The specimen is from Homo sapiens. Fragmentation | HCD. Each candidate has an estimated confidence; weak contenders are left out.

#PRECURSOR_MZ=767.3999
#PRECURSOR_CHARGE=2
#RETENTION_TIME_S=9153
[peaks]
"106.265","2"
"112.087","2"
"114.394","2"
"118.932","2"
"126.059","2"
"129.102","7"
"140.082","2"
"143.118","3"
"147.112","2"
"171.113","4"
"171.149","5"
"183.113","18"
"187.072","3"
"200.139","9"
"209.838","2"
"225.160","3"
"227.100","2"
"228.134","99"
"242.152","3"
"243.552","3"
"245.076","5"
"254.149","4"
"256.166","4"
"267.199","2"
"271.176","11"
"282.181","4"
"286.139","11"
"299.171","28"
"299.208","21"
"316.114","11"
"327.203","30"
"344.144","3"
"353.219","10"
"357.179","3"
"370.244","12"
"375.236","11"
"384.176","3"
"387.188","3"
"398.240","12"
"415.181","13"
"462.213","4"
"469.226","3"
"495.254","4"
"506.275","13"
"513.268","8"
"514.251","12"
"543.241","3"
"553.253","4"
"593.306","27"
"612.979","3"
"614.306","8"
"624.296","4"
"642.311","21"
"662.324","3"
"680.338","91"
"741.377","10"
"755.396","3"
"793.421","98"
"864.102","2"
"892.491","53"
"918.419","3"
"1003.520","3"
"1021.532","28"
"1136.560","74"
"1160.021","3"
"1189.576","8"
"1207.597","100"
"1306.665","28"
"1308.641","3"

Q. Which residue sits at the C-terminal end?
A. V, that is, valine.

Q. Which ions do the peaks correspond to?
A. y3 +RTV = 375.236 | y4 +M = 506.275 | y5 +S = 593.306 | y6 +S = 680.338 | y7 +I = 793.421 | y8 +V = 892.491 | y9 +E = 1021.532 | y10 +D = 1136.560 | y11 +A = 1207.597 | y12 +V = 1306.665 | b3 +AGV = 228.134 | b4 +V = 327.203 | b5 +A = 398.240 | b6 +D = 513.268 | b7 +E = 642.311 | b8 +V = 741.377 | y6-H2O = 662.324 | y9-H2O = 1003.520 | y11-H2O = 1189.576 | b6-H2O = 495.254 | b7-H2O = 624.296 | a3 = 200.139 | a4 = 299.208 | a5 = 370.244 | int(VA-CO) = 143.118 | int(VA) = 171.113 | int(AD) = 187.072 | int(DE) = 245.076 | int(GVV) = 256.166 | int(VAD) = 286.139 | int(ADE) = 316.114 | int(DEV) = 344.144 | int(VADE) = 415.181 | int(SSMR) = 462.213 | immonium R-NH3 = 112.087

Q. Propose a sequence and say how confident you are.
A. AGVVADEVISSMRTV
How sure: almost certain, 99%

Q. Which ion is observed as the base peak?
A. The identity of the m/z 1207.597 peak is y11: the last 11 residues (ADEVISSMRTV), charge 1+.

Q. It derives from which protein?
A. Bile salt export pump (ABCB11, O95342), residues 277 to 291.

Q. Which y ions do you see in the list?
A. y3, y4, y5, y6, y7, y8, y9, y10, y11 and y12.

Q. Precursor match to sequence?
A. The m/z calculates to 767.4007, so the error is -1.0 ppm.